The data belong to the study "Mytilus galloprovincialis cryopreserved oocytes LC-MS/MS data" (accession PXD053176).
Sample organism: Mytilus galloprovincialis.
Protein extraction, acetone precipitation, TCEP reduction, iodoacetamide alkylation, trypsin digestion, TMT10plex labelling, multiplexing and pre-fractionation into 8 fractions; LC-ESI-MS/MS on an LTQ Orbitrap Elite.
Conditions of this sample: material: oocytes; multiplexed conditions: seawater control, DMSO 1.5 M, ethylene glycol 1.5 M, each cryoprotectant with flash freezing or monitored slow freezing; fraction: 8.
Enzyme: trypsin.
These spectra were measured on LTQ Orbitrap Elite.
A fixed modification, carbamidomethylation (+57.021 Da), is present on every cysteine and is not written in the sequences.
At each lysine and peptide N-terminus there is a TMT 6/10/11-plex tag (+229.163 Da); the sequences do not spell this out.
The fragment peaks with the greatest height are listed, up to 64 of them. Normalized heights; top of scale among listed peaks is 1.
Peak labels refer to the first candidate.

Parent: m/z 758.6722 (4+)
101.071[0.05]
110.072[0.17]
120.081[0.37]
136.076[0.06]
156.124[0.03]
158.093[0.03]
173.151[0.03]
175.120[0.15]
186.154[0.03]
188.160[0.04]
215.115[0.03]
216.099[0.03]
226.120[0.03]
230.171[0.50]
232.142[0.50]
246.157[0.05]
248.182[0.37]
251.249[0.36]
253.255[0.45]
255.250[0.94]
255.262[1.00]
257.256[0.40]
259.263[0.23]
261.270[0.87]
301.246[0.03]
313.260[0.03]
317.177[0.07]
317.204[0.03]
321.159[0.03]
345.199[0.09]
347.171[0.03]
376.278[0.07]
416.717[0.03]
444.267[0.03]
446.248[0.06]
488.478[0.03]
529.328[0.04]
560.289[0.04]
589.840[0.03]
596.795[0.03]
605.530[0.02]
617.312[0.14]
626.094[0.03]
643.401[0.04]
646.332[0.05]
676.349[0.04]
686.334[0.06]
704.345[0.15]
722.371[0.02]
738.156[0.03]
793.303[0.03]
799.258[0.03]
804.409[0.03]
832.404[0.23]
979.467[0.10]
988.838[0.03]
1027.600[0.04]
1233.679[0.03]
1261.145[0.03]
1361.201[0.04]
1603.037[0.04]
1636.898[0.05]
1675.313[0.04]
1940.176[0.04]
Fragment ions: 101.07 (imm(Q)); 120.08 (imm(F)); 158.09 (y1-NH3); 175.12 (y1); 215.12 (y2-NH3); 230.17 (cleaved tag); 232.14 (y2); 317.20 (a1); 345.20 (b1); 347.17 (y3); 446.25 (b2); 560.29 (b3); 617.31 (b4); 646.33 (y5); 676.35 (a5); 686.33 (b5-H2O); 704.35 (b5); 804.41 (a6); 832.40 (b6); 979.47 (b7); 1233.68 (y8)
First choice: DTNGSQFFLTTKKTEWLDGR
Est. probability: 99%
PTMs: only the fixed ones | Molecular formula: C128[13C]12H218N31[15N]3O40 | Calculated monoisotopic mass: 3030.6383 Da | Precursor error: +7.0 ppm | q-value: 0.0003 | Protein: Peptidyl-prolyl cis-trans isomerase (MGAL_10B022338, A0A8B6C6Z2) | Residues: 134-153 | Neutral mass: 3030.660 Da | Order not fixed by the main ion series: F8-K12, K13-E15, W16-L17